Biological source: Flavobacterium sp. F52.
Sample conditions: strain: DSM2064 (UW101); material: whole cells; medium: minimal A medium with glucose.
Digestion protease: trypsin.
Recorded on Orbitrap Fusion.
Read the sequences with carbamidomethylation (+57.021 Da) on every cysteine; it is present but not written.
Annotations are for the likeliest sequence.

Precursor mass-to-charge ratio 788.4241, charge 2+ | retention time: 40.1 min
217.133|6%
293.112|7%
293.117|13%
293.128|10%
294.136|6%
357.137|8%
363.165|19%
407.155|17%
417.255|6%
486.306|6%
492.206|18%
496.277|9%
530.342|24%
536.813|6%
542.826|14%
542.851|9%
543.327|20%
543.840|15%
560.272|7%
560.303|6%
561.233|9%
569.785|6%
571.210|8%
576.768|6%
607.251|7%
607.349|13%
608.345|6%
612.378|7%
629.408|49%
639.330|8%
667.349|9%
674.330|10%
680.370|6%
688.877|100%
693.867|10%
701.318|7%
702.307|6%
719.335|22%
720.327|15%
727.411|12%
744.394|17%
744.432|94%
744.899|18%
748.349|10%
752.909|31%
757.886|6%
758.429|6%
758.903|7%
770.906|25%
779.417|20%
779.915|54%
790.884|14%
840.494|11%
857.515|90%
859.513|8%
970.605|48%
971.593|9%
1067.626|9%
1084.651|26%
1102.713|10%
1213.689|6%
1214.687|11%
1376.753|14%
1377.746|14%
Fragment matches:
  417.255 y3+ +NKR
  530.342 y4+ +L
  629.408 y5+ +V
  744.432 y6+ +D
  857.515 y7+ +L
  970.605 y8+ +L
  1084.651 y9+ +N
  542.826 y9++
  1213.689 y10+ +E
  607.349 y10++
  1376.753 y11+ +Y
  688.877 y11++
  752.909 y12++ +Q
  363.165 b3+ +AQY
  492.206 b4+ +E
  719.335 b6+ +NL
  612.378 y5-NH3+
  727.411 y6-NH3+
  840.494 y7-NH3+
  1067.626 y9-NH3+
  680.370 y11-NH3++
  744.394 y12-NH3++
  701.318 b6-H2O+
  702.307 b6-NH3+
  779.417 p-H2O++
  779.915 p-NH3++
  293.112 YE internal
  407.155 YEN internal
  744.899 y12-NH3++ isotope
  1377.746 y11+ isotope
Possible sequences:
1. AQYENLLDVLNKR - almost certain, 99%
Modifications: none | Chemical formula: C69H114N20O22 | Calculated mass: 1574.8417 Da | Precursor error: -5.1 ppm | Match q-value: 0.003 | Measured neutral mass: 1574.834 Da | Peptide ends: one end was not made by the enzyme